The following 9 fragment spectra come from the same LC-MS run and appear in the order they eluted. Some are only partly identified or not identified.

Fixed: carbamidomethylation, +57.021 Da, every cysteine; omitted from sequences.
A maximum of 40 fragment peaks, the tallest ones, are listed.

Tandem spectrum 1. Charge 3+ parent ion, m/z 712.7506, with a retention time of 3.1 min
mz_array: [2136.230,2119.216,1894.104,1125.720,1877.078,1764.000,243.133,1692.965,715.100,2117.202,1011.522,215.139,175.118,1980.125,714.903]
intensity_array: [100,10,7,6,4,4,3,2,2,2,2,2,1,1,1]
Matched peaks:
* 175.118 = y1
* 215.139 = a2
* 243.133 = b2
* 1011.522 = b10
* 1125.720 = y9
* 1692.965 = y15-17
* 1764.000 = y16-17
* 1877.078 = y17-17
* 1894.104 = y17
* 2136.230 = precursor
Interpretation: LELAGNAARDNKKTRIIPR 60%
Measured neutral mass: 2135.230 Da

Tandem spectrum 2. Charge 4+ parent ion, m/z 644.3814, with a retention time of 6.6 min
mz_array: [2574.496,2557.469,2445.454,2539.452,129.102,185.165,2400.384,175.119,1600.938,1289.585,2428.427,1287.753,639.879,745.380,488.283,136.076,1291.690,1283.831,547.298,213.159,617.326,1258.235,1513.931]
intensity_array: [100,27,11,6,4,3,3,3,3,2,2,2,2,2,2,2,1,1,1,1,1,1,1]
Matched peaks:
* 136.076 = Imm-Y
* 175.119 = y1
* 547.298 = y4
* 639.879 = precursor-18^4+
* 1283.831 = y10
* 1287.753 = precursor^2+
* 1513.931 = y12
* 1600.938 = y13
* 2400.384 = b19
* 2428.427 = y19-17
* 2445.454 = y19
* 2574.496 = precursor
Interpretation: EIRRYQKSTELLIRKLPFQR 90%
Modified residues: none; Precursor error: +1.8 ppm; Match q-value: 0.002; Measured neutral mass: 2573.496 Da

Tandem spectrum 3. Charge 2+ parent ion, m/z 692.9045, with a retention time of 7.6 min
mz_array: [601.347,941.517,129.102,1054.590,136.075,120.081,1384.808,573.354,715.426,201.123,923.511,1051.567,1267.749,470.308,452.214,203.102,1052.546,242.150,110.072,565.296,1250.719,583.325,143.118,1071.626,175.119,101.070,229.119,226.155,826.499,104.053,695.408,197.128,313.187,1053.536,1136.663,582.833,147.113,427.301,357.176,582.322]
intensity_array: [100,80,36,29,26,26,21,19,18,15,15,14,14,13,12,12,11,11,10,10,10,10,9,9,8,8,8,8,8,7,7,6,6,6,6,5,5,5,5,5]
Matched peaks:
* 101.070 = Imm-Q
* 104.053 = Imm-M
* 201.123 = VT internal
* 226.155 = PK internal
* 229.119 = DI internal
* 242.150 = IQ internal
* 313.187 = y3-18
* 357.176 = DIQ internal
* 470.308 = b4
* 573.354 = a5
* 582.322 = PKDIQ internal
* 582.833 = b10-18^2+
* 583.325 = b10-17^2+
* 601.347 = b5
* 695.408 = PKDIQL internal
* 826.499 = b7
* 923.511 = b8-18
* 941.517 = b8
* 1054.590 = b9
Interpretation: RVTIMPKDIQLA 90%
Modified residues: none; Precursor error: +2.6 ppm; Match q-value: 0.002; Measured neutral mass: 1383.794 Da

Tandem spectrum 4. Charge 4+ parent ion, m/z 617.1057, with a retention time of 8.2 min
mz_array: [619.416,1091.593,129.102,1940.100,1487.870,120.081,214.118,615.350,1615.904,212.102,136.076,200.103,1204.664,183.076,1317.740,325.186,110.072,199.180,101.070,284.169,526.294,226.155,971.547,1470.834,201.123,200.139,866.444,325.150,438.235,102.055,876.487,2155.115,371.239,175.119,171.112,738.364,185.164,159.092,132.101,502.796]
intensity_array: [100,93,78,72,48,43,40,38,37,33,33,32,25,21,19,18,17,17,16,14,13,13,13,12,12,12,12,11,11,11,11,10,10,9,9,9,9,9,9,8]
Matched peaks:
* 101.070 = Imm-Q
* 102.055 = Imm-E
* 110.072 = Imm-H
* 129.102 = y1-18
* 171.112 = AV internal
* 183.076 = b2-17
* 200.103 = b2
* 212.102 = PN internal
* 214.118 = GGV internal
* 226.155 = PK internal
* 284.169 = y2
* 325.186 = LPN internal
* 526.294 = b6
* 738.364 = y6
* 866.444 = y7
* 1091.593 = y9
* 1204.664 = y10
* 1317.740 = y11
* 1470.834 = y13-17
* 1487.870 = y13
* 1615.904 = y14
* 1940.100 = y17
Interpretation: AQGGVLPNIQAVLLPKKTESHHK 90%
Modified residues: none; Precursor error: +0.9 ppm; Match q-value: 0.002; Measured neutral mass: 2464.394 Da

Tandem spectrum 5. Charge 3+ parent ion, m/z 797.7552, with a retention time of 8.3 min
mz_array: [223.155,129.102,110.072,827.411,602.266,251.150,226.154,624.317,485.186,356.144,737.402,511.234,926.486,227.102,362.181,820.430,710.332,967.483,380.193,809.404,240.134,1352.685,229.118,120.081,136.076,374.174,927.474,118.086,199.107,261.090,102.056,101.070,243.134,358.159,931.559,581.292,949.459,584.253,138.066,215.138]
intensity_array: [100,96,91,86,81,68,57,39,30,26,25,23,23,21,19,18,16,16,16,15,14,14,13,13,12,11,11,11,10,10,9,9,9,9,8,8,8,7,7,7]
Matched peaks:
* 101.070 = Imm-Q
* 102.056 = Imm-E
* 110.072 = Imm-H
* 118.086 = y1
* 199.107 = PE-28 internal
* 215.138 = LT internal
* 223.155 = a2
* 226.154 = PK internal
* 227.102 = PE internal
* 229.118 = y2-18
* 243.134 = IE internal
* 251.150 = b2
* 261.090 = EM internal
* 356.144 = PEE internal
* 358.159 = y3-18
* 362.181 = b3-18
* 374.174 = IEM internal
* 380.193 = b3
* 485.186 = PEEE internal
* 511.234 = b4
* 581.292 = PKPEE internal
* 584.253 = y5-18
* 602.266 = y5
* 624.317 = b5
* 710.332 = PKPEEE internal
* 737.402 = b6
* 809.404 = y7-18
* 820.430 = b7-18
* 827.411 = y7
* 926.486 = y8
* 967.483 = b8
* 1352.685 = b11
Interpretation: HIEMILTEKEQIVPKPEEEV 99%
Modified residues: none; Precursor error: +1.4 ppm; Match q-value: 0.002; Measured neutral mass: 2390.244 Da

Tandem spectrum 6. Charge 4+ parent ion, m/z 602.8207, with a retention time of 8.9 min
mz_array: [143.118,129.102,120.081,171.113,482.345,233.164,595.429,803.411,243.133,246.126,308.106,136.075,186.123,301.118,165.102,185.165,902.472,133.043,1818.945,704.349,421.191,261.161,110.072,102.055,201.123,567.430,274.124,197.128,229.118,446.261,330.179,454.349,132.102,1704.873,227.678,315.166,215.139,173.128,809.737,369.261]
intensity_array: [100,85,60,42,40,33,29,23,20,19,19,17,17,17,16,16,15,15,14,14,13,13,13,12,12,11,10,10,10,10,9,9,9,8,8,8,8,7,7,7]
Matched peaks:
* 102.055 = Imm-E
* 120.081 = Imm-F
* 132.102 = y1
* 133.043 = Imm-C(cam)
* 143.118 = a2
* 171.113 = b2
* 243.133 = y2-18
* 315.166 = ADK internal
* 421.191 = IFC internal
* 446.261 = y4
* 704.349 = y6
* 803.411 = y7
* 902.472 = y8
* 1704.873 = y15
Interpretation: AVIFCLSADKKCIVVEEGKEI 90%
Modified residues: only the fixed ones; Precursor error: +1.9 ppm; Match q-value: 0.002; Measured neutral mass: 2407.254 Da

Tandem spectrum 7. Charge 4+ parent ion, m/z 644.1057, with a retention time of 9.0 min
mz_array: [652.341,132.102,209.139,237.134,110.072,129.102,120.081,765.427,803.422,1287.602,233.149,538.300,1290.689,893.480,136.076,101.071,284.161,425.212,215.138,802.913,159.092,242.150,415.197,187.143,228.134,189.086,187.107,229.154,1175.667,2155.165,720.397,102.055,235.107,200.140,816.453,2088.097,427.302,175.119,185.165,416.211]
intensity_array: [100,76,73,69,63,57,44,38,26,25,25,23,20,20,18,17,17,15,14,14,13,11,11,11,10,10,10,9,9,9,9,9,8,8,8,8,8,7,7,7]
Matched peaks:
* 101.071 = Imm-Q
* 110.072 = Imm-H
* 120.081 = Imm-F
* 132.102 = y1
* 187.107 = VS internal
* 189.086 = ST internal
* 200.140 = LN-28 internal
* 209.139 = a2
* 215.138 = y2-18
* 228.134 = LN internal
* 233.149 = y2
* 237.134 = b2
* 242.150 = IQ internal
* 416.211 = STLN internal
* 425.212 = b4
* 538.300 = b5
* 652.341 = b6
* 765.427 = b7
* 893.480 = b8
Interpretation: HVSTLNIQLSDSKKKLQDFASTI 90%
Modified residues: none; Precursor error: +3.0 ppm; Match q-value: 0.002; Measured neutral mass: 2572.394 Da

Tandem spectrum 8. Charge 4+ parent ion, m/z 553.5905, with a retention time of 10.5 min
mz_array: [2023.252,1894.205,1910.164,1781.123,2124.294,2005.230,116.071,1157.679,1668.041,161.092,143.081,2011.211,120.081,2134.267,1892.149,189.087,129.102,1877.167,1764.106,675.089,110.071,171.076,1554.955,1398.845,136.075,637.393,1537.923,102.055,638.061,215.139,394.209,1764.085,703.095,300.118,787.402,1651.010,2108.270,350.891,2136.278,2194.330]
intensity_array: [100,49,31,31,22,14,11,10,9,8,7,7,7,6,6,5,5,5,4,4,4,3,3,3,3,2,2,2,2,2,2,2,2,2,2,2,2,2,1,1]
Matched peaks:
* 102.055 = Imm-E
* 120.081 = Imm-F
* 161.092 = a2
* 171.076 = b2-18
* 189.087 = b2
* 300.118 = b3-18
* 675.089 = y16^3+
* 1157.679 = y9
* 1398.845 = y11
* 1537.923 = y12-17
* 1554.955 = y12
* 1651.010 = y13-17
* 1668.041 = y13
* 1764.106 = y14-17
* 1781.123 = y14
* 1877.167 = y15-17
* 1894.205 = y15
* 2005.230 = y16-18
* 2023.252 = y16
* 2124.294 = y17
Interpretation: STELLIRKLPFQRLVREI 90%
Modified residues: none; Precursor error: +3.0 ppm; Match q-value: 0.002; Measured neutral mass: 2210.333 Da

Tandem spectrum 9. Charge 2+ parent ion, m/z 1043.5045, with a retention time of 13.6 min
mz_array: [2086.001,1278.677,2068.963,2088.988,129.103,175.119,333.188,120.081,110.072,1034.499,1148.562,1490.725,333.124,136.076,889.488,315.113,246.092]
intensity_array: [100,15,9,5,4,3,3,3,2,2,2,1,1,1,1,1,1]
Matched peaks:
* 120.081 = Imm-F
* 175.119 = y1
* 246.092 = b2
* 315.113 = b3-18
* 333.124 = b3
* 333.188 = y3
* 889.488 = y8
* 1034.499 = precursor-18^2+
* 1148.562 = y10-17
* 1278.677 = y11
* 1490.725 = y13-17
* 2086.001 = precursor
Interpretation: MNSFVNDIFERIASEASR 90%
Modified residues: none; Precursor error: -0.2 ppm; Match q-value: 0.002; Measured neutral mass: 2084.994 Da

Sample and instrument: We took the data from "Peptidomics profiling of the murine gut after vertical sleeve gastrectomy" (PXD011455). The sample was obtained from Mus musculus. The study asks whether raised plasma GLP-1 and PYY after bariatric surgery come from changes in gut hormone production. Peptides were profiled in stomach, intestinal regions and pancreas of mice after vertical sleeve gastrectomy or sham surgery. The peptides were not produced by a protease digestion step. The instrument was Q Exactive.